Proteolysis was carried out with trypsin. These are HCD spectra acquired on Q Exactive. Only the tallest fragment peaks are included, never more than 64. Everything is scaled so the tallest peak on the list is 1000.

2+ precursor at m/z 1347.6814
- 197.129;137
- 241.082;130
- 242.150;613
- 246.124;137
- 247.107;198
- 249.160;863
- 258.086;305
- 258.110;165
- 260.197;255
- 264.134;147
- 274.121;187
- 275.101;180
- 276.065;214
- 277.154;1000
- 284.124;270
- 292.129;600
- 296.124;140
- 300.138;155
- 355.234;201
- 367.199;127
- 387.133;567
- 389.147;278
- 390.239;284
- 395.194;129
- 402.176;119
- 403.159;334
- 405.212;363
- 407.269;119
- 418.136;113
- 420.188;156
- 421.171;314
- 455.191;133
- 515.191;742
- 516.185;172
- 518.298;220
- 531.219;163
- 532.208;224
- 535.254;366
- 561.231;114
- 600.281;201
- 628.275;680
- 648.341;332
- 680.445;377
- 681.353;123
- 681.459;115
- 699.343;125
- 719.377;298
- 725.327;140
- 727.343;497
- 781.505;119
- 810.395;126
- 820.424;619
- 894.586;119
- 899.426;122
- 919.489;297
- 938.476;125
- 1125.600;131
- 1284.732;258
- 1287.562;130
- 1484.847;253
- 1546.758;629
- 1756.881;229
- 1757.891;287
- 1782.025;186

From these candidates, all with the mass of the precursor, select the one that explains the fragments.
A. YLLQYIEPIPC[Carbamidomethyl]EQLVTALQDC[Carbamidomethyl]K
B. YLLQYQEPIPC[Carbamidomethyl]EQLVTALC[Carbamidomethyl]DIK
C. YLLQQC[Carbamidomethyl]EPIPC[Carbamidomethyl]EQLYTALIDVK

Candidate B. How many b and y ions match? 4 for A, 12 for B and 3 for C.

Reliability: 99%
Labelled peaks: 277.154 b2, 249.160 a2, 515.191 int(PC[Carbamidomethyl]EQ), 628.275 int(PC[Carbamidomethyl]EQL), 1546.758 y13, 820.424 y7, 387.133 int(PC[Carbamidomethyl]E), 727.343 int(PC[Carbamidomethyl]EQLV), 535.254 y4, 405.212 int(LQY), 403.159 int(YQE-H2O), 648.341 y5, 421.171 int(YQE), 719.377 y6, 919.489 y8, 1757.891 y15 13C, 390.239 b3, 389.147 int(LC[Carbamidomethyl]D), 260.197 y2, 1756.881 y15, 518.298 b4, 355.234 int(LLQ), 531.219 int(C[Carbamidomethyl]EQL), 420.188 int(QYQ), 725.327 int(PIPC[Carbamidomethyl]EQ), 681.353 b5, 418.136 int(C[Carbamidomethyl]EQ)